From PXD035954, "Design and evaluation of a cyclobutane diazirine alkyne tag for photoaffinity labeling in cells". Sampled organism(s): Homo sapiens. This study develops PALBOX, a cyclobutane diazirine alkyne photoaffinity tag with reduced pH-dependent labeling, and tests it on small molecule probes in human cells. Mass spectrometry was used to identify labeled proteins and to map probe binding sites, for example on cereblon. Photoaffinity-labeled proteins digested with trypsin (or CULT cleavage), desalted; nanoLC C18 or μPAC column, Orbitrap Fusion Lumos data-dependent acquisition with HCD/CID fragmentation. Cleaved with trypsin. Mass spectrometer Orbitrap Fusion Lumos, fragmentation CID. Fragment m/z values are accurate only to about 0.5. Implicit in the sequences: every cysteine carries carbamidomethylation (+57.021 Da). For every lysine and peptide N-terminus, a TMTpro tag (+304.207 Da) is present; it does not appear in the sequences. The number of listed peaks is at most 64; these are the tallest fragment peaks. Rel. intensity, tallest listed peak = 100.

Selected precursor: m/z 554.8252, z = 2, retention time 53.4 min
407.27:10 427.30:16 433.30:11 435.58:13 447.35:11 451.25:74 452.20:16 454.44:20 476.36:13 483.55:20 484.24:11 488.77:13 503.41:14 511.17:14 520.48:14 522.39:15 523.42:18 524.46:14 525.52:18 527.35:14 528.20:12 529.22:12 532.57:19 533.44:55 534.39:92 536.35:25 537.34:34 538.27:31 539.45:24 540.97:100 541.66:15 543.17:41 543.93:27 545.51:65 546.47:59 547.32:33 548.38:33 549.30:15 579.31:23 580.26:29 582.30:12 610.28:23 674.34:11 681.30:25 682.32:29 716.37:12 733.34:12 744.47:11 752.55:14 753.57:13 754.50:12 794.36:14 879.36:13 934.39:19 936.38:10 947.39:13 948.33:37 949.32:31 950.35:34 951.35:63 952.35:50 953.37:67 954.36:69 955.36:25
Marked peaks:
  733.34 y6
  447.35 b2
  610.28 b3
  934.39 b6
  582.30 a3
  545.51 precursor-H2O 2+
What it could be:
- AAYPQVR | 65%
Precursor neutral mass: 1107.636 Da